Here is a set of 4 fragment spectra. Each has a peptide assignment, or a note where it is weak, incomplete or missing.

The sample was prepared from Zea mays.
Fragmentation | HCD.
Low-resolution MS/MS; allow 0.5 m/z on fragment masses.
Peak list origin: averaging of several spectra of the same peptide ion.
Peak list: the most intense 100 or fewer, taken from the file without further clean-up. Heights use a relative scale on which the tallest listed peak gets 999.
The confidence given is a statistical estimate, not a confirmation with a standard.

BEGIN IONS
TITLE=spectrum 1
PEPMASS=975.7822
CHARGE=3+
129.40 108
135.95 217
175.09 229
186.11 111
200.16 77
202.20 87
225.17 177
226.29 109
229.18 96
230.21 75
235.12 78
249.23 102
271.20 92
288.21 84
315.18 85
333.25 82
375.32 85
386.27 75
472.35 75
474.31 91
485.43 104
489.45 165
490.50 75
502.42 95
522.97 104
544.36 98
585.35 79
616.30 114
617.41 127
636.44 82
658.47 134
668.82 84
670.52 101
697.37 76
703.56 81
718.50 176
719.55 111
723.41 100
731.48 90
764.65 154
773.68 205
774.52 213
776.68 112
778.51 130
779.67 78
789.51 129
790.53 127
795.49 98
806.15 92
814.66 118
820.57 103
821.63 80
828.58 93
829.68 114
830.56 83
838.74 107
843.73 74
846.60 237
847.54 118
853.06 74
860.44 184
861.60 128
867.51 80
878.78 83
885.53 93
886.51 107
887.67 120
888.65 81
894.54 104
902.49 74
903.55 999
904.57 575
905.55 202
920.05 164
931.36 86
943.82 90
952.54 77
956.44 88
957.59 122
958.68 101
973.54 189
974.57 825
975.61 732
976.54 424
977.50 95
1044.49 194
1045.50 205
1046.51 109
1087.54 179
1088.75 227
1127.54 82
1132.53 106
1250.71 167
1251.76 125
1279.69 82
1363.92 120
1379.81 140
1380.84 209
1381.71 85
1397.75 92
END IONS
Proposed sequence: HSPMYDELASN[+0.9840]SNVEYIAGGATQNSIR (confidence 70%); HSPMYDELASNSN[+0.9840]VEYIAGGATQNSIR (confidence 30%)
The fragments leave the site open.
Interpreted peaks (best match): 175.09 [y1+ +R]; 288.21 [y2+ +I]; 375.32 [y3+ +S]; 489.45 [y4+ +N]; 617.41 [y5+ +Q]; 718.50 [y6+ +T]; 789.51 [y7+ +A]; 846.60 [y8+ +G]; 903.55 [y9+ +G]; 1087.54 [y11+ +IA]; 544.36 [y11++]; 1250.71 [y12+ +Y]; 1379.81 [y13+ +E]; 225.17 [b2+ +HS]; 616.30 [b5+ +PMY]; 860.44 [b7+ +DE]; 973.54 [b8+ +L]; 1044.49 [b9+ +A]; 522.97 [b9++]; 838.74 [b15++]; 920.05 [b16++ +Y]; 472.35 [y4-NH3+]; 386.27 [y7-H2O++]; 885.53 [y9-H2O+]; 886.51 [y9-NH3+]; 957.59 [y10-NH3+]; 847.54 [y8+ 13C]; 861.60 [b7+ 13C]; 904.57 [y9+ 13C]; 1251.76 [y12+ 13C]

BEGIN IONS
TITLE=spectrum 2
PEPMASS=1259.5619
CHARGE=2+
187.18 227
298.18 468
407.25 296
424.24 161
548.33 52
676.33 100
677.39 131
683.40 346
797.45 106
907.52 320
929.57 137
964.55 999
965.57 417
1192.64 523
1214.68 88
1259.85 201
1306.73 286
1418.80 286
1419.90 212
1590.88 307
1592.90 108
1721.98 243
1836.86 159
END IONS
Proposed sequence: GYWQFDMGDLLIDGHSTGFC[+57.0215]AK (confidence 90%)
Backbone bonds with an ion: 9 of 21 | Residues whose order the peaks leave open: G1-W3, Q4-F5, G8-D9, I12-D13, H15-S16, T17-K22
Interpreted peaks: 683.40 [y6+]; 907.52 [y8+ +HS]; 964.55 [y9+ +G]; 1192.64 [y11+ +ID]; 1418.80 [y13+ +LL]; 1590.88 [y15+ +GD]; 1721.98 [y16+ +M]; 1836.86 [y17+ +D]; 407.25 [b3+ +GYW]; 797.45 [b6+ +QFD]; 965.57 [y9+ 13C]; 1419.90 [y13+ 13C]

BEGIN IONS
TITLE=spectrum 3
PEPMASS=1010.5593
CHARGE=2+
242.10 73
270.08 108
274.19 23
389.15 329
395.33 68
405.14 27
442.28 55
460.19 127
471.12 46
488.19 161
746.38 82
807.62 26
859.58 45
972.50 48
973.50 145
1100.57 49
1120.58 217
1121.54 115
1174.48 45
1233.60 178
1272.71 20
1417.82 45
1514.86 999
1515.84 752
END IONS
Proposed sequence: FATSVPALLFNLELDTLR (confidence 99%)
Backbone bonds with an ion: 8 of 17 | Residues whose order the peaks leave open: F1-S4, A7-L8, E13-R18
Interpreted peaks: 746.38 [y6+]; 859.58 [y7+ +L]; 973.50 [y8+ +N]; 1120.58 [y9+ +F]; 1233.60 [y10+ +L]; 1417.82 [y12+ +AL]; 1514.86 [y13+ +P]; 807.62 [y14++ +V]; 270.08 [y2-H2O+]; 488.19 [b5-H2O+]; 389.15 [y3+ or b4-H2O+]; 1121.54 [y9+ 13C]; 1515.84 [y13+ 13C]

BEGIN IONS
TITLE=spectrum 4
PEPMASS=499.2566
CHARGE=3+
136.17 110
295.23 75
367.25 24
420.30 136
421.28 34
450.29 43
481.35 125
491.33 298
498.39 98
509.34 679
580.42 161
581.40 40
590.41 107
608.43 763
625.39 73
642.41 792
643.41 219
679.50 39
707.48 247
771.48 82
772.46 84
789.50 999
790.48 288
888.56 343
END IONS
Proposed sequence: HAAASAVVFSGWHR (confidence 90%)
Backbone bonds with an ion: 4 of 13 | Residues whose order the peaks leave open: H1-A6, S10-R14
Interpreted peaks: 642.41 [y5+]; 789.50 [y6+ +F]; 888.56 [y7+ +V]; 509.34 [b6+]; 608.43 [b7+ +V]; 707.48 [b8+ +V]; 295.23 [y2-NH3+]; 625.39 [y5-NH3+]; 771.48 [y6-H2O+]; 772.46 [y6-NH3+]; 420.30 [b5-H2O+]; 590.41 [b7-H2O+]; 580.42 [a7+]; 679.50 [a8+]; 481.35 [y3-NH3+ or a6+]; 421.28 [b5-H2O+ 13C]; 643.41 [y5+ 13C]; 790.48 [y6+ 13C]